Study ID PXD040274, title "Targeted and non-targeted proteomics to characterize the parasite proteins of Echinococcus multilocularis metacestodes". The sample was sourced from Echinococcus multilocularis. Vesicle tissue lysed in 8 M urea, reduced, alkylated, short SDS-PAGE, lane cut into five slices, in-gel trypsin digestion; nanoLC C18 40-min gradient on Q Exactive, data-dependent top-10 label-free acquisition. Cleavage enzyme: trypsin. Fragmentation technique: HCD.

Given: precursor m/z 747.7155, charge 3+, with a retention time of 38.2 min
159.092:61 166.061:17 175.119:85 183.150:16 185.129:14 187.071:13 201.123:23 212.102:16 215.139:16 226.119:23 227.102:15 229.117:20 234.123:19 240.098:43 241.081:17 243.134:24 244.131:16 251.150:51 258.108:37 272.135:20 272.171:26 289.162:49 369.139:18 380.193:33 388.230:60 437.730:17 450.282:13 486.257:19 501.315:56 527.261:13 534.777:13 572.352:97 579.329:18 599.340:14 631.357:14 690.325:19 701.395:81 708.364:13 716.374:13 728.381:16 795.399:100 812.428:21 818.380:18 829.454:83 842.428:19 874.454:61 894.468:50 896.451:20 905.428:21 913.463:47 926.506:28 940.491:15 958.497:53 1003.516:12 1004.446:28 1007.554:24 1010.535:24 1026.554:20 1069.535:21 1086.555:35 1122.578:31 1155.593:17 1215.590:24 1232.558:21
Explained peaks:
175.119,y1+
289.162,y2+
388.230,y3+
501.315,y4+
572.352,y5+
701.395,y6+
829.454,y7+
958.497,y8+
1086.555,y9+
1215.590,y10+
244.131,b2+
486.257,b4+
599.340,b5+
728.381,b6+
842.428,b7+
913.463,b8+
1026.554,b9+
1155.593,b10+
272.135,y2-NH3+
812.428,y7-NH3+
940.491,y8-H2O+
1069.535,y9-NH3+
534.777,y9-H2O++
226.119,b2-H2O+
227.102,b2-NH3+
185.129,internal AL
215.139,internal IE-CO
240.098,internal EQ-H2O
243.134,internal IE
258.108,internal EQ
Rank 1: DKIELENALEQEQEALVNR - 99%
Modifications: none | Elemental formula: C94H157N27O36 | Mass error: -1.7 ppm | Backbone bonds with an ion: 16 of 18 | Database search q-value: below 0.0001 | Species: Echinococcus multilocularis | Residues the ladder does not order: D1-K2, I3-E4